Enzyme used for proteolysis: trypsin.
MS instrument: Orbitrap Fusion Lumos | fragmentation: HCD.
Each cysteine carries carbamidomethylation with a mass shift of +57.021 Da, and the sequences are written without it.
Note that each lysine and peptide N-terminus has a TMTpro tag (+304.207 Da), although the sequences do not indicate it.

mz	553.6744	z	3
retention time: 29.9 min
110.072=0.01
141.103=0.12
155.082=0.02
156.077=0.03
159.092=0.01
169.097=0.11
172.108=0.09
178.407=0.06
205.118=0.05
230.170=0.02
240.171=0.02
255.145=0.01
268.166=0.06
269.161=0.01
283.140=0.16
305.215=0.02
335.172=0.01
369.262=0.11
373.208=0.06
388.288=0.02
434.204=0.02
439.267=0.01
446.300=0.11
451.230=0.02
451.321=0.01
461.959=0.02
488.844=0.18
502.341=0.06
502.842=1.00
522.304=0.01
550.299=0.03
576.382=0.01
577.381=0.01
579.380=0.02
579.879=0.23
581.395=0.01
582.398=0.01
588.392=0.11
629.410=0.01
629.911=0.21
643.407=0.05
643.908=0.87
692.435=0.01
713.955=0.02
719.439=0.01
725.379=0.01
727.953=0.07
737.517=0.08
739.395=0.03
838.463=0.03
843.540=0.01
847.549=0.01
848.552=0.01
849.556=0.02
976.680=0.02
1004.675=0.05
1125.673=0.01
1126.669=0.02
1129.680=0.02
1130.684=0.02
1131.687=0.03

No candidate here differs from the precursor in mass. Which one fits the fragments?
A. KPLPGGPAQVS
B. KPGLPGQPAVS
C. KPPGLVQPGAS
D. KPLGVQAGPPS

Option B.

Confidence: very high, 99%
Ion assignments: b4²⁺ (502.84) | b7²⁺ (643.91) | b6²⁺ (579.88) | internal PGQ (283.14) | internal PA-CO (141.10) | internal PA (169.10) | b1²⁺ (369.26) | b3²⁺ (446.30) | b1 (737.52) | b9²⁺ (727.95) | y4 (373.21) | internal PGL (268.17) | b4 (1004.68) | y2 (205.12) | internal PGLPGQ (550.30) | cleaved tag (305.22) | internal PG (155.08) | internal PGQPA (451.23) | a4 (976.68) | b8²⁺ (692.44) | b9-NH3²⁺ (719.44)